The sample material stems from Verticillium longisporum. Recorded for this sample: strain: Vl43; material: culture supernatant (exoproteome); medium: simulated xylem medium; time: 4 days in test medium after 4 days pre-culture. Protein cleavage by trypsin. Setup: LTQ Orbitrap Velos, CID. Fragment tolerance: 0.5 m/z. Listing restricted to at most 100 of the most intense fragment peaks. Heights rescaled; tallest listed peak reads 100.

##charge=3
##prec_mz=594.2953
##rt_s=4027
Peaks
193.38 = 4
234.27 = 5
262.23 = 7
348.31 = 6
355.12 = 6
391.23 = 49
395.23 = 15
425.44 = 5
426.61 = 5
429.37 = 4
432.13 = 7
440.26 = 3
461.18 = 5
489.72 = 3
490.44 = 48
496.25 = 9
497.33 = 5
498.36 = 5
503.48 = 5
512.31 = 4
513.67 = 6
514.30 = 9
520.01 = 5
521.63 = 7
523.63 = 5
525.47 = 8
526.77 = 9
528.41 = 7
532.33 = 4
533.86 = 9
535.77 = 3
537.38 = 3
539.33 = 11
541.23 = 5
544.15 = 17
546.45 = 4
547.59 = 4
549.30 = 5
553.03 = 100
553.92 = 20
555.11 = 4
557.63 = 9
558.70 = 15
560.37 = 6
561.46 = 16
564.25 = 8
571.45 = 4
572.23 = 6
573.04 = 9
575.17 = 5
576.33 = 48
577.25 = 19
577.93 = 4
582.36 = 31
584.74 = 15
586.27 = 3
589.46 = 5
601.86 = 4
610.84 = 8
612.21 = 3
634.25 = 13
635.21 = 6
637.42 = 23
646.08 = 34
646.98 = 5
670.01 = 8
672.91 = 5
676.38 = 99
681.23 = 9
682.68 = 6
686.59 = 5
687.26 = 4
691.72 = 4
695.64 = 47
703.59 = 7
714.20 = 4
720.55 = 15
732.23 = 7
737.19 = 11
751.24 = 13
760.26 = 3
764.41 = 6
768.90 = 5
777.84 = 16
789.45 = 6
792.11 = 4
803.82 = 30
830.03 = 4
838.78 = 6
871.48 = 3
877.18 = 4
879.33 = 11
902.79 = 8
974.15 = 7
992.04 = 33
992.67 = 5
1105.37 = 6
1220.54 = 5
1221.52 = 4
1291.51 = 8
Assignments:
* 262.23 = y2
* 391.23 = y3
* 395.23 = y7++
* 490.44 = y4
* 496.25 = b5-H2O
* 514.30 = b5
* 525.47 = y9++
* 553.03 = b10++
* 561.46 = y5
* 610.84 = b11++
* 634.25 = y11++
* 637.42 = b12-H2O++
* 646.08 = b12++
* 670.01 = y12++
* 676.38 = y6
* 695.64 = b13++
* 720.55 = y13++
* 777.84 = y14++
* 789.45 = y7
* 803.82 = b15++
* 879.33 = b8
* 1220.54 = b11
* 1221.52 = b11 isotope
Peptide matches:
  [Formyl]-VVDTAAFM[Oxidation]LIDAVESR - 70%